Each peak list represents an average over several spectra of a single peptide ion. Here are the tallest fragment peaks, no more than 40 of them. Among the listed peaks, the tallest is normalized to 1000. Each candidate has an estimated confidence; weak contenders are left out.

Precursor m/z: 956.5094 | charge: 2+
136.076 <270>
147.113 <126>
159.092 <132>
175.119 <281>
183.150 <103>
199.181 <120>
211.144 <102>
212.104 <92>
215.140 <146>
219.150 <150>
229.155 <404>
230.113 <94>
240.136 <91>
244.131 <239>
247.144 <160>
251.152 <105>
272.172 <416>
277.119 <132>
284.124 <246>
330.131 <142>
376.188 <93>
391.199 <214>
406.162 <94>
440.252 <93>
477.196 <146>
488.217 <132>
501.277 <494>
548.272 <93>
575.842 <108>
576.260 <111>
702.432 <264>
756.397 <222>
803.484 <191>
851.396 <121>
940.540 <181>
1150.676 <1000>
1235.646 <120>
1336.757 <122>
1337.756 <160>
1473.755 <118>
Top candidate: VFEEAWPLHTPFVIAR (99%)
Formula: C93H134N22O22; Monoisotopic mass: 1911.0043 Da; Order not shown by the fragments: V1-F2, E4-A5, P7-L8, P11-A15
Peak annotations:
| m/z | ion |
|---|---|
| 159.092 | immonium W |
| 175.119 | y1 |
| 219.150 | a2 |
| 247.144 | b2 |
| 330.131 | int EEA |
| 376.188 | b3 |
| 406.162 | int FEE |
| 477.196 | int FEEA |
| 575.842 | y10++ |
| 702.432 | y6 |
| 803.484 | y7 |
| 940.540 | y8 |
| 1150.676 | y10 |
| 1336.757 | y11 |
| 1337.756 | y11 iso1 |

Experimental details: The sample was obtained from Escherichia coli. Peptides were fragmented with HCD.